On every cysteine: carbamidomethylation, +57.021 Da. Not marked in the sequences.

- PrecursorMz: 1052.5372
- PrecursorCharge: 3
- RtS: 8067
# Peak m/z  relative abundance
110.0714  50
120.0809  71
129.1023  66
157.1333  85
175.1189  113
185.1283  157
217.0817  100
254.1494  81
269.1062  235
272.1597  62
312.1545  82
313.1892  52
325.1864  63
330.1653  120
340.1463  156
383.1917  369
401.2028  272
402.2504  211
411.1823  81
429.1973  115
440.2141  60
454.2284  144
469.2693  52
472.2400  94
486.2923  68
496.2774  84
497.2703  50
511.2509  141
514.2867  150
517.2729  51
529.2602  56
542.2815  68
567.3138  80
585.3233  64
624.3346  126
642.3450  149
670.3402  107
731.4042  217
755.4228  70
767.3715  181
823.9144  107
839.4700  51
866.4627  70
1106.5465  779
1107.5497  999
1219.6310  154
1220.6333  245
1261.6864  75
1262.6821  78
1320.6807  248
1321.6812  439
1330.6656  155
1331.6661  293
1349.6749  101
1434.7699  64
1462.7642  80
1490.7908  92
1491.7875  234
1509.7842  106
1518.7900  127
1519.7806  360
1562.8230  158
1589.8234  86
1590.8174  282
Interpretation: MHAAYIRPGGVHQDLPLGLLDDIYEFSK
Posterior probability: 60%
Other candidates: none
Fragment matches: 269.1062 = b2 | 1491.7875 = y13-H2O | 767.3715 = b14 2+ | 340.1463 = b3 | 823.9144 = b15 2+ | 1509.7842 = y13 | 411.1823 = b4 | 120.0809 = immonium F | 129.1023 = y1-H2O | 110.0714 = immonium H

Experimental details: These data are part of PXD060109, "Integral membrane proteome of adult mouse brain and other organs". The sample is from Mus musculus. Recorded for this sample: genotype: wild type; material: heart; extract: integral membrane fraction (carbonate-extracted); time: adult. Proteins were digested with trypsin.